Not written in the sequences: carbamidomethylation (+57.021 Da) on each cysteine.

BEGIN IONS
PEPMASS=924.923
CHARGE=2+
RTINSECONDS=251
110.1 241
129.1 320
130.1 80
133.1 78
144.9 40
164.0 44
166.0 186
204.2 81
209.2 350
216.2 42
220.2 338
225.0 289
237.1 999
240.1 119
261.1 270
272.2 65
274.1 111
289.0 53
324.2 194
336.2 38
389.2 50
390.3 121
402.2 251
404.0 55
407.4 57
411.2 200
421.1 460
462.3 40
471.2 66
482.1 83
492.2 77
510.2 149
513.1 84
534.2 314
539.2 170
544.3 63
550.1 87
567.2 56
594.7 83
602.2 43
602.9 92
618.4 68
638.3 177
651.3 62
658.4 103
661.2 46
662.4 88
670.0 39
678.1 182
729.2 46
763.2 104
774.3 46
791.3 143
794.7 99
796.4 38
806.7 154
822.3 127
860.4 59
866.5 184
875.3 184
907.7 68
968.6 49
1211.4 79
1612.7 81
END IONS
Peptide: VHSGEKPYECQLCGGK - confident
Modifications: only the fixed ones
Theoretical neutral mass: 1847.8295 Da
Share of listed intensity explained: 54%
Bonds covered: 11 of 15
Observed mass: 1847.831 Da
Residues whose order the peaks leave open: G4-E5, P7-E9, G15-K16
Interpreted peaks:
204.2  y2
261.1  y3
421.1  y4
534.2  y5
662.4  y6
822.3  y7
1211.4  y10
763.2  y13++
1612.7  y14
806.7  y14++
875.3  y15++
237.1  b2
324.2  b3
510.2  b5
638.3  b6
658.4  b11++
129.1  y1-H2O
866.5  y15-H2O++
492.2  b5-H2O
209.2  a2
110.1  imm H

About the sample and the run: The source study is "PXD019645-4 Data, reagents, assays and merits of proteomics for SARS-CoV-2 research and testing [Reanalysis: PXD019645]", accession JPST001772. The proteins were cleaved with trypsin. Measurements were performed with Orbitrap Fusion Lumos as the instrument. Expect fragment mass errors of up to 0.5 m/z.